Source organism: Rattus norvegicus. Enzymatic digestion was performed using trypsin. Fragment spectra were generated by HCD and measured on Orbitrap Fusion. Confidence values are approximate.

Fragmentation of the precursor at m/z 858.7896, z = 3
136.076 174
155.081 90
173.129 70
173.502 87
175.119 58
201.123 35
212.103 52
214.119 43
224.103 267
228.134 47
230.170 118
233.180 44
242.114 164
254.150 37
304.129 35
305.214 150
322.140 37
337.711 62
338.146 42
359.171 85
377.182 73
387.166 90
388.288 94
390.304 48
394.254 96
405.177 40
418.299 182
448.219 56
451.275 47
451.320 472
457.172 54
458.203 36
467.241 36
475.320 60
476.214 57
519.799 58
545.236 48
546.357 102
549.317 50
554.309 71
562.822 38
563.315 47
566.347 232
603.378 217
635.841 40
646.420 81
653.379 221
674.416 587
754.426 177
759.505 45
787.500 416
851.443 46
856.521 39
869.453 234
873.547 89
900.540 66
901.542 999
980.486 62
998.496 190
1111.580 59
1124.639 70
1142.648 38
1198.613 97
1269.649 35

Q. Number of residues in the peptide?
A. Residue count: 20.

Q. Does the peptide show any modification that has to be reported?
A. Yes, the peptide has a TMTpro tag on the N-terminus and a TMTpro tag on K20.

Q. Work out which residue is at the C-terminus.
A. Lysine, i.e. K.

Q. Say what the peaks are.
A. 451.320 = y1 | 566.347 = y2 | 653.379 = y3 | 754.426 = y4 | 869.453 = y5 | 998.496 = y6 | 1111.580 = y7 | 1198.613 = y8 | 1269.649 = y9 | 418.299 = b1 | 475.320 = b2 | 546.357 = b3 | 603.378 = b4 | 674.416 = b5 | 787.500 = b6 | 901.542 = b7 | 1142.648 = b10 | 549.317 = y2-NH3 | 851.443 = y5-H2O | 980.486 = y6-H2O | 1124.639 = b10-H2O | 390.304 = a1 | 646.420 = a5 | 759.505 = a6 | 873.547 = a7 | 155.081 = internal-PG | 173.129 = internal-SL-CO | 201.123 = internal-SL | 212.103 = internal-NP | 224.103 = internal-PGS-H2O | 228.134 = internal-LN | 242.114 = internal-PGS | 304.129 = internal-SYA-H2O | 322.140 = internal-SYA | 405.177 = internal-PGSY | 476.214 = internal-PGSYA | 136.076 = Imm-Y | 305.214 = cleaved tag

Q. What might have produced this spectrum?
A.
1. (+304.21)-LGAGALNPGSYASLEDTSDK(+304.21) (confidence 99%)

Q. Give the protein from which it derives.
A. CLIP-associating protein 2 (Clasp2, Q99JD4), residues 401 to 420.

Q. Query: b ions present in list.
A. b1, b2, b3, b4, b5, b6, b7 and b10.

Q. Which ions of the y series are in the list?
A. y1, y2, y3, y4, y5, y6, y7, y8 and y9.